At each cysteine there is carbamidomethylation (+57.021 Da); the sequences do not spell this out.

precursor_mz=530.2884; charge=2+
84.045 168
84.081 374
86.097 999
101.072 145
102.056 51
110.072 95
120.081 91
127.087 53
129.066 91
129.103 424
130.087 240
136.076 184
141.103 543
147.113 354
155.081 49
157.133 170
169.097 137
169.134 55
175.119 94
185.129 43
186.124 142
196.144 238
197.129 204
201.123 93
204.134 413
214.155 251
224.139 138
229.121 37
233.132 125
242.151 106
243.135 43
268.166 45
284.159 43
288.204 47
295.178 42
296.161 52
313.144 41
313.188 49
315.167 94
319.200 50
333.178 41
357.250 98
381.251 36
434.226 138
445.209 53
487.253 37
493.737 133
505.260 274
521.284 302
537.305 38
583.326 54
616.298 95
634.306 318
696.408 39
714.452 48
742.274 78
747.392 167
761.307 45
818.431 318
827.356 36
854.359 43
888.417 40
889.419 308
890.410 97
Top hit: QLALEATEGK
Confidence: 99%
Other candidates: none
Modified residues: none
Elemental formula: C45H78N12O17
Monoisotopic mass: 1058.5608 Da
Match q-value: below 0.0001
Observed mass: 1058.562 Da
Annotation: y1 (147.113), y2 (204.134), y3 (333.178), y4 (434.226), y5 (505.260), y6 (634.306), y7 (747.392), y8 (818.431), b2 (242.151), b3 (313.188), y1-H2O (129.103), y1-NH3 (130.087), y2-H2O (186.124), y3-H2O (315.167), y5-H2O (487.253), y6-H2O (616.298), b2-H2O (224.139), b3-H2O (295.178), b3-NH3 (296.161), b5-H2O (537.305), a1 (101.072), a2 (214.155), precursor-H2O 2+ (521.284), internal-LA-CO (157.133), internal-LA (185.129), internal-LE (243.135), immonium E-H2O (84.045), immonium K-NH3 (84.081), immonium L/I (86.097), immonium E (102.056)

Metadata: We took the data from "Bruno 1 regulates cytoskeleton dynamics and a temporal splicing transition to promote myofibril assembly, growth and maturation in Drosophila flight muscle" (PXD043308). The sample was sourced from Drosophila melanogaster. Experimental condition: material: flight muscle. Proteins were proteolysed with trypsin. Recorded with HCD fragmentation (instrument: Q Exactive HF).